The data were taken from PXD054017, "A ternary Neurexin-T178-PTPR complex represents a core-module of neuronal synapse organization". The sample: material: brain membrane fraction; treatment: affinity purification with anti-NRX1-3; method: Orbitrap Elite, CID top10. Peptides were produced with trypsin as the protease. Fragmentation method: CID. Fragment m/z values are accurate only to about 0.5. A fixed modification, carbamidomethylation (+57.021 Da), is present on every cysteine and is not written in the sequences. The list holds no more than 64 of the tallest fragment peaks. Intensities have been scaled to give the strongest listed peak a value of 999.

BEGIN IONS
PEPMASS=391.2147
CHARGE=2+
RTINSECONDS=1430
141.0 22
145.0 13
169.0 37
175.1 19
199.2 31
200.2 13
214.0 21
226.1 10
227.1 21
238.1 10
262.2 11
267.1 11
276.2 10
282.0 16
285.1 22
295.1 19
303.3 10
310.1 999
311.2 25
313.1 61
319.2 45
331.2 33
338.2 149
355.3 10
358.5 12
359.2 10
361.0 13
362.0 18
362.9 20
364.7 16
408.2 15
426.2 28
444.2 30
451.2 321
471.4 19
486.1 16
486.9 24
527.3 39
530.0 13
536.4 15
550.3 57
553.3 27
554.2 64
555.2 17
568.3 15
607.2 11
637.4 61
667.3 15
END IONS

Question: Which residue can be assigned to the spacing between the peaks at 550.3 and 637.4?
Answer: The spacing of 87.1 matches serine (S), whose residue mass is 87.0.

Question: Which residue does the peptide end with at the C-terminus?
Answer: R (arginine).

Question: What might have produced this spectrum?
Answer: GSSVLYR
Match probability: 99%

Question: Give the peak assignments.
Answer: [(338.2, "y2"), (451.2, "y3"), (550.3, "y4"), (637.4, "y5"), (319.2, "y5(2+)"), (331.2, "b4"), (444.2, "b5"), (310.1, "y5-H2O(2+)"), (214.0, "b3-H2O"), (313.1, "b4-H2O"), (426.2, "b5-H2O")]